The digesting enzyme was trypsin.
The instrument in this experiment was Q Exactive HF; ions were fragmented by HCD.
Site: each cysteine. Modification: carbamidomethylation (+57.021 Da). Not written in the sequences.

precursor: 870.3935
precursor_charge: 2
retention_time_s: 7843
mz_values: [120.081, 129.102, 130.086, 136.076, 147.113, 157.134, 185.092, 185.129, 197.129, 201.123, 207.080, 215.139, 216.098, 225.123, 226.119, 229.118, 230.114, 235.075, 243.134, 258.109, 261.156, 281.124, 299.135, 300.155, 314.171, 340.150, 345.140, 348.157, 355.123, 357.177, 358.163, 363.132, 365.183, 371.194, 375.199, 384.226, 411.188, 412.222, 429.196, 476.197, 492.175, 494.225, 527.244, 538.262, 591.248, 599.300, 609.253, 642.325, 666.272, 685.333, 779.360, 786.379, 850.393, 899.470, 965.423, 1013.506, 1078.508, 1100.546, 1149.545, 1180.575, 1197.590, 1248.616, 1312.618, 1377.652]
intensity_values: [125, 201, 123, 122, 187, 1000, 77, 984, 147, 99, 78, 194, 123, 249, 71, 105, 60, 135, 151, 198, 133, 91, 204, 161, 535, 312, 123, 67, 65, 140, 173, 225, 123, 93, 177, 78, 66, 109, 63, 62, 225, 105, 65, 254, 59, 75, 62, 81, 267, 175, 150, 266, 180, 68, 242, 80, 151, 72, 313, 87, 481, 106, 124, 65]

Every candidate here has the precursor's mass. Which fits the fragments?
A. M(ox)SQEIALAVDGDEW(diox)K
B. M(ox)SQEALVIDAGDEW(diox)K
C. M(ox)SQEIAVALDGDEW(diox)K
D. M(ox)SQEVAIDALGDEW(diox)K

Select D (M(ox)SQEVAIDALGDEW(diox)K). Per candidate, the matched b and y ions number 11 for A, 11 for B, 11 for C and 16 for D.

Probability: 90%
Ions assigned: y1 = 147.113 | y2 = 365.183 | y3 = 494.225 | y4 = 609.253 | y5 = 666.272 | y6 = 779.360 | y7 = 850.393 | y8 = 965.423 | y9 = 1078.508 | y10 = 1149.545 | y11 = 1248.616 | y12 = 1377.652 | b2 = 235.075 | b3 = 363.132 | b4 = 492.175 | b5 = 591.248 | y1-18 = 129.102 | y1-17 = 130.086 | y2-17 = 348.157 | b3-64 = 299.135 | b5-64 = 527.244 | a2 = 207.080 | internal EVA = 300.155 | internal SQE = 345.140 | internal QEV = 357.177 | internal AIDA = 371.194